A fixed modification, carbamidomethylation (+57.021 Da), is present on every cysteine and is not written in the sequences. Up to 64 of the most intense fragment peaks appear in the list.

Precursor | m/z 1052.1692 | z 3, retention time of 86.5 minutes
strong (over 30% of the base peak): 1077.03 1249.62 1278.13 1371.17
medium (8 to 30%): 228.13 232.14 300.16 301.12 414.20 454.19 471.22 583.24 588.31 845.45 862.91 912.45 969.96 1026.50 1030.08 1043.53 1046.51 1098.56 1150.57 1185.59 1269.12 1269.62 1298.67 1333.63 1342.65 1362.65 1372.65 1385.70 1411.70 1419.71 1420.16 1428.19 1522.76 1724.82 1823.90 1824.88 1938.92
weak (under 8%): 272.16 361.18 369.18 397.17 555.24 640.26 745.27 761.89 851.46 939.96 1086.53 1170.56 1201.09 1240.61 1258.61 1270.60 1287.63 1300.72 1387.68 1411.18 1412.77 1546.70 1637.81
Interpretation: DALNGEGPTFTIDVSDHSLSD[-18.0106]GVGSLNLEGR (85%); or something else (15%)
PTMs: dehydration on D21
Chemical formula: C133H208N38O51
Calculated monoisotopic mass: 3153.4851 Da
Error: +0.2 ppm
Bond coverage: 22 of 30
Organism: Ectocarpus siliculosus
Order taken from the database: D1-L3, D21-V23, G24-L26, N27-L28, G30-R31
Peak labels:
  1278.13 y25(2+)
  1249.62 y24(2+)
  1371.17 y27(2+)
  1077.03 y21(2+)
  1185.59 y12
  1150.57 y22(2+)
  300.16 b3
  1385.70 y14
  1724.82 y17
  228.13 LN internal
  1428.19 y28(2+)
  1269.62 y25-17(2+)
  845.45 y8
  969.96 y19(2+)
  1522.76 y15
  1026.50 y20(2+)
  232.14 y2
  912.45 y18(2+)
  1342.65 y26(2+)
  1298.67 y13
  1938.92 y19
  1269.12 y25-18(2+)
  1362.65 y27-17(2+)
  301.12 NGE internal
  454.19 b5-17
  471.22 b5
  1823.90 y18
  1098.56 y11
  1046.51 precursor-17(3+)
  583.24 b6-17
  588.31 y5
  414.20 b4
  862.91 y17(2+)
  1333.63 y26-18(2+)
  397.17 b4-17
  1240.61 y24-18(2+)
  1201.09 y23(2+)
  272.16 a3
  1637.81 y16
  361.18 y3
  640.26 b7-17
  761.89 y15(2+)

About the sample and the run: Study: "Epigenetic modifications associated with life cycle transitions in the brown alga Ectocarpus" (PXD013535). Sample origin: Ectocarpus siliculosus. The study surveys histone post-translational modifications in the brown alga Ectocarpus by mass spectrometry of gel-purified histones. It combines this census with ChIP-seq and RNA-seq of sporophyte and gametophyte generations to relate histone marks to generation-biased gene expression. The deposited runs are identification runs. The sample: strain: Ec32; material: histones from isolated nuclei; extract: acid-extracted histones, SDS-PAGE gel band, protease digest. Enzymatic digestion was performed using trypsin. Mass spectrometer Q Exactive HF-X, fragmentation HCD.